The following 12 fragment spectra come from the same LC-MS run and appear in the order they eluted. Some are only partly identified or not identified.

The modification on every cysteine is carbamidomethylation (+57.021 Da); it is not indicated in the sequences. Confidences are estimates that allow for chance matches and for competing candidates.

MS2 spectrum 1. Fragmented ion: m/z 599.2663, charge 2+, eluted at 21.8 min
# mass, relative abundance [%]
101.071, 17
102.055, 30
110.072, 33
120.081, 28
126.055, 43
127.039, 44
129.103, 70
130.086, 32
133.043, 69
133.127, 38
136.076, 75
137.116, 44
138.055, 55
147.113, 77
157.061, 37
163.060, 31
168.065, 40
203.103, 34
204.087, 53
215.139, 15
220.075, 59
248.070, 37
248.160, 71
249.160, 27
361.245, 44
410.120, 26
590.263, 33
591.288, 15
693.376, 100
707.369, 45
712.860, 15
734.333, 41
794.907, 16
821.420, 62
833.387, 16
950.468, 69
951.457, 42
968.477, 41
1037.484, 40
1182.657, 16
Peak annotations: y(1) at 147.113 | y(2) at 248.160 | y(3) at 361.245 | y(6) at 707.369 | y(7) at 821.420 | y(8) at 950.468 | y(9) at 1037.484 | b(2) at 248.070 | y(1)-H2O at 129.103 | y(1)-NH3 at 130.086 | a(1) at 133.043 | a(2) at 220.075 | p-H2O++ at 590.263 | immonium E at 102.055
Peptide call: CSENCSVLTK
Posterior probability: 99%
Could also be: none

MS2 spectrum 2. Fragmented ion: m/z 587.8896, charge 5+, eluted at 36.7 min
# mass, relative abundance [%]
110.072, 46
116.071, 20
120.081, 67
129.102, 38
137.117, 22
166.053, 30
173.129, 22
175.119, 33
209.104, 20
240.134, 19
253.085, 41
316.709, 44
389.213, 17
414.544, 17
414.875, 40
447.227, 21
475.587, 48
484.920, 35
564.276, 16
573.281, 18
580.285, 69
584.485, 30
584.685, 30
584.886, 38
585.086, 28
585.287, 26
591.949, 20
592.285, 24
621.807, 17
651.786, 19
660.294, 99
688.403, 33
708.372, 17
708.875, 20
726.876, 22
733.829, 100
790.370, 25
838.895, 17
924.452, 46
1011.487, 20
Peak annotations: y(1) at 175.119 | y(3) at 389.213 | y(6) at 688.403 | y(10)++ at 580.285 | y(11)++ at 660.294 | y(12)++ at 733.829 | y(13)++ at 790.370 | y(14)++ at 838.895 | y(15)+++ at 591.949 | y(11)-NH3++ at 651.786 | b(2)-NH3 at 240.134 | b(2)-H2O++ at 120.081 | b(10)-NH3++ at 573.281 | b(11)-NH3++ at 621.807 | b(13)-NH3++ at 726.876 | p-NH3^5 at 584.485 | immonium H at 110.072 | p-NH3^5 iso1 at 584.685 | p-NH3^5 iso2 at 584.886 | p-NH3^5 iso3 at 585.086 | y(15)+++ iso1 at 592.285
Peptide call: QKGFHPHSKDPPLFCSCSHVTVVDR
Posterior probability: 90%
Could also be: none

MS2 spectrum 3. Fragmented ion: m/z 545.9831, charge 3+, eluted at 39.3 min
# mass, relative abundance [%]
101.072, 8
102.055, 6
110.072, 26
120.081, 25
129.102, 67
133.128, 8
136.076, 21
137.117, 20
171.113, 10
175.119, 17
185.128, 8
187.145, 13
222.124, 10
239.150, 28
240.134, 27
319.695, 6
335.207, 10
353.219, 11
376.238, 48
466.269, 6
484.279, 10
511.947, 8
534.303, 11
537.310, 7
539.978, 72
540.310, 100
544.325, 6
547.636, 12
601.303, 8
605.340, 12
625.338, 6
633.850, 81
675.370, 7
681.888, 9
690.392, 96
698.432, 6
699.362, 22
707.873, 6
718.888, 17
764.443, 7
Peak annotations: y(1) at 175.119 | y(5)++ at 319.695 | y(6)++ at 376.238 | y(8)++ at 484.279 | y(10)++ at 605.340 | y(11)++ at 633.850 | y(12)++ at 690.392 | y(11)-NH3++ at 625.338 | b(2)-H2O at 239.150 | b(2)-NH3 at 240.134 | b(2)-H2O++ at 120.081 | b(3)-NH3 at 353.219 | a(1) at 101.072 | p-H2O+++ at 539.978 | p-NH3+++ at 540.310 | int. LG at 171.113 | immonium E at 102.055 | immonium H at 110.072
Peptide call: QKLGELTDLHGLRR
Posterior probability: 99%
Could also be: none

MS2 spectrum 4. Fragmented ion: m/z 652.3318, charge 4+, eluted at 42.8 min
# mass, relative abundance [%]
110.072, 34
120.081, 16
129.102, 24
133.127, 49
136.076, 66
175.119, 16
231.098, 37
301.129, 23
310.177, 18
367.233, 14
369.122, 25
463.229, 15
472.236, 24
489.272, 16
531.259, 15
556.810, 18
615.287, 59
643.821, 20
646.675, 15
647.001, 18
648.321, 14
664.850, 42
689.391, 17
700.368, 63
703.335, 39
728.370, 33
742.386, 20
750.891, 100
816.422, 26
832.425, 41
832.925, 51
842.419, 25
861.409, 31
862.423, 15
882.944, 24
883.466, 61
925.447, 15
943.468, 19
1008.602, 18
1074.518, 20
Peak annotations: y(1) at 175.119 | y(4) at 489.272 | y(6) at 689.391 | y(8) at 883.466 | y(10)++ at 556.810 | y(12)++ at 664.850 | y(13)++ at 700.368 | y(14)++ at 750.891 | y(15)++ at 832.425 | y(16)++ at 882.944 | b(2) at 301.129 | b(5) at 615.287 | b(6) at 728.370 | b(7) at 842.419 | b(8) at 943.468 | b(8)++ at 472.236 | b(15)++ at 862.423 | y(14)-NH3++ at 742.386 | b(8)-H2O at 925.447 | b(8)-H2O++ at 463.229 | immonium H at 110.072 | immonium Y at 136.076 | y(15)++ iso1 at 832.925
Peptide call: HYTVNLNTYTATDTKGHSLSVQR
Posterior probability: 99%
Could also be: none

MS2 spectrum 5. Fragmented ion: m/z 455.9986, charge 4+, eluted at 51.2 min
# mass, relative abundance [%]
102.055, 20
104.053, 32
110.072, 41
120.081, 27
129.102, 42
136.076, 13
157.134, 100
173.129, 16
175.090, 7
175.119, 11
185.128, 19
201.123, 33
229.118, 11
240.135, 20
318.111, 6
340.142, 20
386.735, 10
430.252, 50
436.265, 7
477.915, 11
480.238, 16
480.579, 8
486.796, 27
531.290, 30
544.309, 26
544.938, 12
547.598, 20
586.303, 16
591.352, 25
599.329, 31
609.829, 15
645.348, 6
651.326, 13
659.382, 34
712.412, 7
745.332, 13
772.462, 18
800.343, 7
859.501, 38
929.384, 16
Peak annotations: y(1) at 175.119 | y(4) at 531.290 | y(5) at 659.382 | y(6) at 772.462 | y(6)++ at 386.735 | y(7) at 859.501 | y(7)++ at 430.252 | y(8)++ at 486.796 | y(9)++ at 544.309 | y(10)++ at 609.829 | y(11)++ at 645.348 | b(2)-NH3 at 240.135 | b(2)-H2O++ at 120.081 | b(5)-NH3 at 586.303 | int. IS-CO at 173.129 | int. IS at 201.123 | int. DI at 229.118 | int. AMD at 318.111 | immonium E at 102.055 | immonium M at 104.053
Peptide call: QKFQAMDISLKENLR
Posterior probability: 99%
Could also be: none

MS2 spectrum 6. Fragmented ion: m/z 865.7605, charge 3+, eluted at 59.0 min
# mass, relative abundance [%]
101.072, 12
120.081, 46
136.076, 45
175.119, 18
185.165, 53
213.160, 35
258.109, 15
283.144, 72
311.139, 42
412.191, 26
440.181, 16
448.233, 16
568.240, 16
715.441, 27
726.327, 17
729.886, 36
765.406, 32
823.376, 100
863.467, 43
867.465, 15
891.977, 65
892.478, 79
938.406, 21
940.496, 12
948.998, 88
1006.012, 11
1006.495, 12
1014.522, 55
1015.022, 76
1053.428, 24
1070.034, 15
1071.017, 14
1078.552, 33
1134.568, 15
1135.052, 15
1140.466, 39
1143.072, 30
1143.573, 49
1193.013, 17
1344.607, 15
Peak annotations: y(1) at 175.119 | y(7) at 715.441 | y(14)++ at 729.886 | y(15)++ at 765.406 | y(17)++ at 863.467 | y(18)++ at 891.977 | y(19)++ at 948.998 | y(20)++ at 1014.522 | y(21)++ at 1078.552 | y(22)++ at 1143.072 | b(2) at 311.139 | b(3) at 440.181 | b(4) at 568.240 | y(20)-NH3++ at 1006.012 | y(21)-NH3++ at 1070.034 | y(22)-NH3++ at 1134.568 | a(2) at 283.144 | a(3) at 412.191 | int. VI-CO at 185.165 | int. VI at 213.160 | int. EQ at 258.109 | immonium Q at 101.072 | immonium F at 120.081 | immonium Y at 136.076 | y(18)++ iso1 at 892.478 | y(20)++ iso1 at 1015.022 | y(22)++ iso1 at 1143.573
Peptide call: FYEQMNGPVAGASRQEN(deam)GASVILR
Posterior probability: 80%
Could also be: FYEQMNGPVAGASRQ(deam)ENGASVILR (prob. 5%)

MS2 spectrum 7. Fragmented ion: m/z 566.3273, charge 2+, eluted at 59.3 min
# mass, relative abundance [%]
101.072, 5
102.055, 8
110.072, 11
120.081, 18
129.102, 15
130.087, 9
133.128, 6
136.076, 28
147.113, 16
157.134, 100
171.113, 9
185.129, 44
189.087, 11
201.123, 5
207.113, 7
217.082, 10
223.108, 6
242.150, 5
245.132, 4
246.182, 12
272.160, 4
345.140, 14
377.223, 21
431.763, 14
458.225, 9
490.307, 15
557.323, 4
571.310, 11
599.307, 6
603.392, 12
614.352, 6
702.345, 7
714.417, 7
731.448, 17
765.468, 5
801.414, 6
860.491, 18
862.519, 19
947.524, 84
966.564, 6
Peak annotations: y(1) at 147.113 | y(2) at 246.182 | y(3) at 377.223 | y(4) at 490.307 | y(5) at 603.392 | y(6) at 731.448 | y(7) at 860.491 | y(8) at 947.524 | b(2) at 185.129 | b(3) at 272.160 | y(1)-H2O at 129.102 | y(1)-NH3 at 130.087 | y(6)-NH3 at 714.417 | a(2) at 157.134 | p-H2O++ at 557.323 | int. SE-CO at 189.087 | int. LS at 201.123 | int. SE at 217.082 | int. QI at 242.150 | int. LM at 245.132 | int. SEQ at 345.140 | int. LSEQ at 458.225 | immonium Q at 101.072 | immonium E at 102.055
Peptide call: ALSEQILMVK
Posterior probability: 99%
Could also be: none

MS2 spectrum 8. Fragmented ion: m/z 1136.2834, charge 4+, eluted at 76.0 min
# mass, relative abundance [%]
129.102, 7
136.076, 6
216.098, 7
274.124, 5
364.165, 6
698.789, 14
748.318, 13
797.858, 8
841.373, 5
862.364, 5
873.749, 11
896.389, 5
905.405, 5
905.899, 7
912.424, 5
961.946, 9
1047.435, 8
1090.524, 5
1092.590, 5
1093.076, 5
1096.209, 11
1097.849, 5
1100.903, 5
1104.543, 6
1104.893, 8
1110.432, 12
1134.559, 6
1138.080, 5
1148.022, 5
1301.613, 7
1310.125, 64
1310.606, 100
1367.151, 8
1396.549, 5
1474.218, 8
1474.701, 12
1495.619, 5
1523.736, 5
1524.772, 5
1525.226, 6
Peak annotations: y(3) at 364.165 | y(9) at 1110.432 | y(16)++ at 912.424 | y(19)++ at 1090.524 | y(20)++ at 1148.022 | y(23)++ at 1310.125 | y(23)+++ at 873.749 | y(26)++ at 1474.218 | y(27)++ at 1523.736 | b(2) at 274.124 | b(7) at 862.364 | b(9) at 1047.435 | b(12) at 1396.549 | b(12)++ at 698.789 | b(13) at 1495.619 | b(13)++ at 748.318 | b(14)++ at 797.858 | b(15)++ at 841.373 | b(16)++ at 905.405 | b(17)++ at 961.946 | y(1)-H2O at 129.102 | y(23)-NH3++ at 1301.613 | b(16)-H2O++ at 896.389 | int. SQ at 216.098 | immonium Y at 136.076 | b(16)++ iso1 at 905.899
Peptide call: LCESKEDGQYGEVVSQIPNLDLNENISTGLKPCECSICGK selected as M+1
Posterior probability: 70%
Could also be: LCESKEDGQYGEVVSQIPN(deam)LDLNENISTGLKPCECSICGK (prob. 15%); none of these (prob. 15%)

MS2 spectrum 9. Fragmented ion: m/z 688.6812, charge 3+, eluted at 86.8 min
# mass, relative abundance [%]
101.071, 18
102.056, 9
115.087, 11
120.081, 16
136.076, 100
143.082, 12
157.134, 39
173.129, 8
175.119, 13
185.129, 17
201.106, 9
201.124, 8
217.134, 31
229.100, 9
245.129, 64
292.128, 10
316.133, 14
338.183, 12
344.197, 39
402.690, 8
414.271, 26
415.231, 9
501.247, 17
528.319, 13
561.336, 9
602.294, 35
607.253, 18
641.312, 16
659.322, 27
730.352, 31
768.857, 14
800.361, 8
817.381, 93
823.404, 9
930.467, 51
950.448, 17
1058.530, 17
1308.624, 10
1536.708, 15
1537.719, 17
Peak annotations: y(1) at 175.119 | y(2) at 338.183 | y(3) at 501.247 | y(4) at 602.294 | y(5) at 730.352 | y(6) at 817.381 | y(7) at 930.467 | y(8) at 1058.530 | y(10) at 1308.624 | y(12) at 1536.708 | y(12)++ at 768.857 | b(2) at 185.129 | b(5) at 528.319 | y(6)-NH3 at 800.361 | a(2) at 157.134 | int. LS-CO at 173.129 | int. PM-CO at 201.106 | int. LS at 201.124 | int. PF-CO at 217.134 | int. PM at 229.100 | int. PF at 245.129 | int. YQ at 292.128 | int. PMS at 316.133 | int. PFV at 344.197 | int. PMSYQ at 607.253 | int. PFVPMS at 659.322 | immonium Q at 101.071 | immonium F at 120.081 | immonium Y at 136.076 | y(12) iso1 at 1537.719
Peptide call: ALPFVPMSYQLSQTYYR
Posterior probability: 99%
Could also be: none

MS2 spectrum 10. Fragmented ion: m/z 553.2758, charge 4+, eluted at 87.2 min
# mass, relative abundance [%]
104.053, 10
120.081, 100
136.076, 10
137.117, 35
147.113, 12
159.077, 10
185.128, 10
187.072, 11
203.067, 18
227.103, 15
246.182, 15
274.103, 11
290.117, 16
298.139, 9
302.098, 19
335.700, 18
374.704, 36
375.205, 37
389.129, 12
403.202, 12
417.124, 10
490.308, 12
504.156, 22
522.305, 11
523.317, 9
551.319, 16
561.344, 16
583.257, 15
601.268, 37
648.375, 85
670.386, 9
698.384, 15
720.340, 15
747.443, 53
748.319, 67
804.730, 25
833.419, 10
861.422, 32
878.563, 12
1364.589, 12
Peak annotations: y(1) at 147.113 | y(2) at 246.182 | y(4) at 490.308 | y(5) at 561.344 | y(6) at 648.375 | y(7) at 747.443 | b(6) at 601.268 | b(8) at 861.422 | b(6)-H2O at 583.257 | int. GT at 159.077 | int. DA at 187.072 | int. SD at 203.067 | int. SDA at 274.103 | int. SAM at 290.117 | int. DAD at 302.098 | int. SDAD at 389.129 | int. SAMI at 403.202 | int. DADD at 417.124 | immonium M at 104.053 | immonium F at 120.081
Peptide call: NRDGGTFISDADDVVSAMIVK
Posterior probability: 90%
Could also be: none

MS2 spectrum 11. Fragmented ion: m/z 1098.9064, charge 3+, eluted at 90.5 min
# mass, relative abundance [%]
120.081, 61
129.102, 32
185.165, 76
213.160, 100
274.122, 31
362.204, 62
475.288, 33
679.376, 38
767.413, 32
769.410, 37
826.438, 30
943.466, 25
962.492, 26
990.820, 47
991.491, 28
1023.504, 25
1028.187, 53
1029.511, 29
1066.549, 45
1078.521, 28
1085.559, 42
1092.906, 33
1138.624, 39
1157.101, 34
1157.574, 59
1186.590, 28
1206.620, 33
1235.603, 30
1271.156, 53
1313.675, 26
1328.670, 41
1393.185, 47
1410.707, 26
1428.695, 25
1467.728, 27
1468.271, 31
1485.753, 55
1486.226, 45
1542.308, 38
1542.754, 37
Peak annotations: y(3) at 362.204 | y(4) at 475.288 | y(6) at 679.376 | y(7) at 826.438 | y(12) at 1410.707 | y(20)++ at 1206.620 | y(26)+++ at 1028.187 | b(2) at 213.160 | y(1)-H2O at 129.102 | b(23)-NH3++ at 1328.670 | a(2) at 185.165 | p-H2O+++ at 1092.906 | immonium F at 120.081
Peptide call: VLLNAEDKVFNEIRNEHFSNVFGFLSQK
Posterior probability: 90%
Could also be: none

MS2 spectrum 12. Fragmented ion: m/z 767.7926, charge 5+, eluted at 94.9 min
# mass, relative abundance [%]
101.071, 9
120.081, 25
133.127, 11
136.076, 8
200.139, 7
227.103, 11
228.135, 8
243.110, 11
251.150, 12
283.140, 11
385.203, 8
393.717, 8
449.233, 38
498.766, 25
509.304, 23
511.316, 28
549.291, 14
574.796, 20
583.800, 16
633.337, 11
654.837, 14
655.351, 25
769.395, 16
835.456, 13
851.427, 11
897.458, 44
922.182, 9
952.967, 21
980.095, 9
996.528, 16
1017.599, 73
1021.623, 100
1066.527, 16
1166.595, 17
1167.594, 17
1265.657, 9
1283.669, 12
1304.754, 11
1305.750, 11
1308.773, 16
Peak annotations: y(9) at 1167.594 | y(16)++ at 952.967 | y(18)++ at 1066.527 | b(11)++ at 654.837 | immonium Q at 101.071 | immonium F at 120.081
Peptide call: FQEHLQLQNLGINPANIGFSTLTMESDKFICIR
Posterior probability: 60%
Could also be: none of these (prob. 40%)

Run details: Sample origin: Homo sapiens. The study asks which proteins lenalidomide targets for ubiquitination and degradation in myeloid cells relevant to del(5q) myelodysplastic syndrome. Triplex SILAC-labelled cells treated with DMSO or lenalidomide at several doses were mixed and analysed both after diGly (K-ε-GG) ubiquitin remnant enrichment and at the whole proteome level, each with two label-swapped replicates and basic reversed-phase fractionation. Conditions of this sample: extract: whole proteome; method: triplex SILAC (light/medium/heavy), basic reversed-phase fractionation, Q Exactive; silac mix: light DMSO, medium lenalidomide 1 uM, heavy lenalidomide 10 uM; fraction: 09. Protease for the digest: trypsin. MS/MS fragmentation: HCD.